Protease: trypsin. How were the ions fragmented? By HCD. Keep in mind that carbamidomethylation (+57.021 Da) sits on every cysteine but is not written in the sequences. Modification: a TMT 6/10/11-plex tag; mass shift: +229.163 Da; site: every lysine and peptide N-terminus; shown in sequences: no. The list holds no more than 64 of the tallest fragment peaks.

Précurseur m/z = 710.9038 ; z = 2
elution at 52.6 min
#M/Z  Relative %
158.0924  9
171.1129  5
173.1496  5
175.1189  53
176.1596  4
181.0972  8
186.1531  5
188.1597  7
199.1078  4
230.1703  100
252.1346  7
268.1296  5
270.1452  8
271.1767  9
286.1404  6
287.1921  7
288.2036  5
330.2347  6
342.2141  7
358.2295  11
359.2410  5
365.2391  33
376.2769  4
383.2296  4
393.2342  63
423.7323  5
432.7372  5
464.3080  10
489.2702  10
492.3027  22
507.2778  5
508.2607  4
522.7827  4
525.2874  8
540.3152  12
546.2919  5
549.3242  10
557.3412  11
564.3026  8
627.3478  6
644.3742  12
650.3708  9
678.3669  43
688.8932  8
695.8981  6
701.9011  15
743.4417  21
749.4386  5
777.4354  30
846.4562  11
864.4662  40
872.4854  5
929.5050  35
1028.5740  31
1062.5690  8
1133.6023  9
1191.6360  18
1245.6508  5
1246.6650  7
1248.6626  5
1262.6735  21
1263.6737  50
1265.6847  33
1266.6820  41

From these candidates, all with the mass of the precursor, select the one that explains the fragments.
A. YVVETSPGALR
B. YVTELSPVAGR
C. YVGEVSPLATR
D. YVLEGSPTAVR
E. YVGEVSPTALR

E (YVGEVSPTALR).

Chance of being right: 99%
Identified fragments: y1-NH3 at 158.0924, internal PT-CO at 171.1129, y1 at 175.1189, internal PT-H2O at 181.0972, internal PT at 199.1078, cleaved tag at 230.1703, internal PTA-H2O at 252.1346, internal VGE-H2O at 268.1296, internal PTA at 270.1452, y2-NH3 at 271.1767, internal VGE at 286.1404, y2 at 288.2036, y3-NH3 at 342.2141, y3 at 359.2410, a1 at 365.2391, internal PTAL at 383.2296, b1 at 393.2342, a2 at 464.3080, b2 at 492.3027, y5-NH3 at 540.3152, b3 at 549.3242, y5 at 557.3412, y6-NH3 at 627.3478, y6 at 644.3742, a4 at 650.3708, b4 at 678.3669, parent-H2O++ at 701.9011, y7 at 743.4417, a5 at 749.4386, b5 at 777.4354, b6-H2O at 846.4562, b6 at 864.4662, y8 at 872.4854, y9 at 929.5050, y10 at 1028.5740, b8 at 1062.5690, b9 at 1133.6023